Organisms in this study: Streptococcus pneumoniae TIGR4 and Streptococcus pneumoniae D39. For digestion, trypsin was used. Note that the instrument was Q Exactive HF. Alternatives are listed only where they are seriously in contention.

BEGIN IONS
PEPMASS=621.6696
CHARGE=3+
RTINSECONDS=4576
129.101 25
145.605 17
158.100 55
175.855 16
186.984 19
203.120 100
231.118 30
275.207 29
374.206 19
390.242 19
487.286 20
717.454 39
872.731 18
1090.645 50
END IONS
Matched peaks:
203.12: a2
1090.65: y9
717.45: y6
231.12: b2
275.21: y2
129.10: y1-H2O
374.21: internal-PYI
390.24: y3
ID: MVADLENPYILITDKK - probable, 90%
Modified residues: none
Precursor mass error: +0.6 ppm
Intensity explained: 68%
Bond coverage: 5 of 15
From protein: Chaperonin GroEL (groEL, Q04IQ3)
Residues: 209-224
Protein's organism: Streptococcus pneumoniae